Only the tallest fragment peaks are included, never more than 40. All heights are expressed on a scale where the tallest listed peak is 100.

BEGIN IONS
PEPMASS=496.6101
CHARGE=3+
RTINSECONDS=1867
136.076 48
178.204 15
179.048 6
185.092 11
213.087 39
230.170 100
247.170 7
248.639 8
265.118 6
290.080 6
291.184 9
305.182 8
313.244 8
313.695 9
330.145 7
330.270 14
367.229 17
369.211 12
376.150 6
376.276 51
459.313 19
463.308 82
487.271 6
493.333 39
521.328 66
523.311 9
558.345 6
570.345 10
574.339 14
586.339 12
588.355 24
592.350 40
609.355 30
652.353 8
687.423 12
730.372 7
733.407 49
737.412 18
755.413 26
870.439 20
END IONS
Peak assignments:
y1 +K[TMT6plex] 376.276
y2 +S 463.308
y3 +E 592.350
y4 +Y 755.413
y5 +D 870.439
b2 +K[TMT6plex]Y 521.328
b4 +PD 733.407
y3-H2O 574.339
a1 330.270
a2 493.333
internal PD-CO 185.092
internal PD 213.087
internal YPD 376.150
Imm-Y 136.076
intact tag 230.170
Sequence: K[TMT6plex]YPDYESK[TMT6plex]
Assignment confidence: probable
Other candidates: [TMT6plex]-KYPDYESK[TMT6plex] - outside chance
Too few site-determining ions to place the modification firmly.
Mods: a TMT 6/10/11-plex tag on K1 and a TMT 6/10/11-plex tag on K8 | Elemental formula: C63[13C]8H108N12[15N]2O20 | Precursor error: +0.8 ppm | Explained intensity: 68% | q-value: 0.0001 | Source protein: Hypoxia up-regulated protein 1 (Hyou1, Q9JKR6) | Location: 530-537 | Neutral mass: 1486.808 Da

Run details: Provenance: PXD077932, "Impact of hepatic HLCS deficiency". Species: Mus musculus. Recorded for this sample: run type: fraction series; material: liver; genotype: Hlcs floxed; time: 24 h fasted; tmt mix: eGFP-injected control and iCre-injected Hlcs liver knockout; fraction: 16. Protein digestion was performed with trypsin. How were the spectra acquired? On Orbitrap Fusion Lumos, using HCD.